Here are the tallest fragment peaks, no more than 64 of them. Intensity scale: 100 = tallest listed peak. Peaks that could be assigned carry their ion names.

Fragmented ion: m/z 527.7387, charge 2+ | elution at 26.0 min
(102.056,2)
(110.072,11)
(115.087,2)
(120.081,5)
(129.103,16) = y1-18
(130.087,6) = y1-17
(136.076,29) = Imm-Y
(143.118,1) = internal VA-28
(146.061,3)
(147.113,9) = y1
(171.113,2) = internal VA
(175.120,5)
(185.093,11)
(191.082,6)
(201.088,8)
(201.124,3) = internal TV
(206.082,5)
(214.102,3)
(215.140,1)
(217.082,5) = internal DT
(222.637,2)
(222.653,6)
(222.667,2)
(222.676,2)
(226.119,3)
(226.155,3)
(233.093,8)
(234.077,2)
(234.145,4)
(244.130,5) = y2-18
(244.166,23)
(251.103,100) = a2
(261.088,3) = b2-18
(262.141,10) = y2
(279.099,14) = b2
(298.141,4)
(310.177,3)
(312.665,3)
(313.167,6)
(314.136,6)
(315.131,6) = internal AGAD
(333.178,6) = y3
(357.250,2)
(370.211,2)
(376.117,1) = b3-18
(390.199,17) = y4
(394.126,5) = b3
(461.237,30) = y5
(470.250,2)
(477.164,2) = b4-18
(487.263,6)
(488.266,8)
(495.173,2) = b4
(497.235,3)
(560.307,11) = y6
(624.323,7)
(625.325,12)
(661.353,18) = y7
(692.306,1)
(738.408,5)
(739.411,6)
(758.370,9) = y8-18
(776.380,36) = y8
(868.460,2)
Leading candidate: DYDTVAGADK (very strong, 99%)
PTMs: none
Elemental formula: C44H67N11O19
Theoretical neutral mass: 1053.4615 Da
Intensity explained: 64%
From protein: Splicing factor 3B subunit 3 (SF3B3, Q15393)
Residues: 1040-1049
Organism: Homo sapiens
Neutral mass: 1053.463 Da

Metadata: This sample is of Homo sapiens origin. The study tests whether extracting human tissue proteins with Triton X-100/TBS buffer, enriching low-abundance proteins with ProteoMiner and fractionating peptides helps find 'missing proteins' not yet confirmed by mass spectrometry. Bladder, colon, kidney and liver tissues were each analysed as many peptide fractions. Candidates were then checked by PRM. Peptide fragmentation: HCD.